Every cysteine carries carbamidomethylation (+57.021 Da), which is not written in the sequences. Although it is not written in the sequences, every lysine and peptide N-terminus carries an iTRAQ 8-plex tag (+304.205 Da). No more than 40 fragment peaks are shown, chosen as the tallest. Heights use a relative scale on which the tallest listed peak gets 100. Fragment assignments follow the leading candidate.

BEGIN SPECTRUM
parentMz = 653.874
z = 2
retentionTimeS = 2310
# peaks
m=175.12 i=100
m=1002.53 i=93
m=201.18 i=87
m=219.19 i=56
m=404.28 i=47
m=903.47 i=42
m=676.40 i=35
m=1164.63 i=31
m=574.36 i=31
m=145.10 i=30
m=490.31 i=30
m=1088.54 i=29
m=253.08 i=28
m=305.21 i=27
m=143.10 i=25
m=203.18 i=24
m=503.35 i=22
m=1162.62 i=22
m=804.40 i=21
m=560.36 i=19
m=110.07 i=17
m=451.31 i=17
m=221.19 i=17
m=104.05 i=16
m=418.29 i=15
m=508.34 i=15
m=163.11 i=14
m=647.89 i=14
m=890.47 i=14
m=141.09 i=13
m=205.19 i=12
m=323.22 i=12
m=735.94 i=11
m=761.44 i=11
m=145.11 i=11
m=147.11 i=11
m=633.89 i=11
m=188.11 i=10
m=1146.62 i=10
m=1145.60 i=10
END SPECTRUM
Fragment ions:
* 104.05 = M immonium
* 175.12 = y1
* 404.28 = b1
* 503.35 = b2
* 804.40 = y7
* 903.47 = y8
Peptide call: VVIQMAADR, fairly confident
Modified residues: only the fixed ones | Elemental formula: C49[13C]7H99N16[15N]O16S | Matched intensity: 23% | From protein: Ribonucleoside-diphosphate reductase (C7M84_019411, A0A3R7NNT8) | Residues: 701-709

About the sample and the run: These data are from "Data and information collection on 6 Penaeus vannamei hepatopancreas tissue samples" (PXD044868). The sample was prepared from Penaeus vannamei. Cleaved with trypsin. Run on Q Exactive HF.